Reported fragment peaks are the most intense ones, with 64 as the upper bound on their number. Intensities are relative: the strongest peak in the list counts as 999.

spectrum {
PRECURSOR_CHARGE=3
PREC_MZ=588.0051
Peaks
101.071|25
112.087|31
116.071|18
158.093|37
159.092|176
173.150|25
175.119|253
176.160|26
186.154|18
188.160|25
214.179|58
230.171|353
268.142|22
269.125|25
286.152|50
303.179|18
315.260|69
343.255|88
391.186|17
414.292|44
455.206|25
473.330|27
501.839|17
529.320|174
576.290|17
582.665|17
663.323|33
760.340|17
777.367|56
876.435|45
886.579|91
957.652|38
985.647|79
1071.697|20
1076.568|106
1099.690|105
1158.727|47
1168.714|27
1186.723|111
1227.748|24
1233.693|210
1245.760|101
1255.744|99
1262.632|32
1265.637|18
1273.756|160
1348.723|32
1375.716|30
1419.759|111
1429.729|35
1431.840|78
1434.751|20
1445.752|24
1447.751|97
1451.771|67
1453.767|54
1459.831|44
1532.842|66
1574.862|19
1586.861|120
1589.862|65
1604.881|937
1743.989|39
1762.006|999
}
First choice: (+229.16)-LADK(+229.16)VNSSWQR
ID confidence: 99%
Chemical formula: C72[13C]8H130N20[15N]2O22; Precursor mass error: -0.3 ppm; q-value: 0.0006; Observed mass: 1760.993 Da
Labelled peaks: {"precursor": 1762.006, "cleaved tag": 230.171, "y1": 175.119, "y8": 1233.693, "W immonium": 159.092, "b3": 529.320, "b8": 1273.756, "b7": 1186.723, "y10": 1419.759, "b6": 1099.690, "a8": 1245.760, "b8-H2O": 1255.744, "b4": 886.579, "b1": 343.255, "b5": 985.647, "a9": 1431.840, "a1": 315.260, "y6": 777.367, "y2-NH3": 286.152, "a7": 1158.727, "y7": 876.435, "b2": 414.292, "b9": 1459.831, "a5": 957.652, "y1-NH3": 158.093, "y5": 663.323, "y9": 1348.723, "R-NH3 immonium": 112.087, "b7-H2O": 1168.714, "Q immonium": 101.071, "a6": 1071.697, "y2": 303.179, "y4": 576.290, "y6-NH3": 760.340}

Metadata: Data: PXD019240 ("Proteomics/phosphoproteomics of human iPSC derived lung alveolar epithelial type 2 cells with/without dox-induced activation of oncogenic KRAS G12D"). Sample: Homo sapiens. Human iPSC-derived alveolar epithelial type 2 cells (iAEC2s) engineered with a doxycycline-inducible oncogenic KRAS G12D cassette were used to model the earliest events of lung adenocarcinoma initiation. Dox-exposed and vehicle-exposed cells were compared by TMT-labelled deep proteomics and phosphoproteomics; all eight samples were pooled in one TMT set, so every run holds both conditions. Digest: trypsin. Tandem mass spectra were obtained on Q Exactive HF-X. Processing: isotope clusters collapsed and converted to charge 1; other peaks left as measured.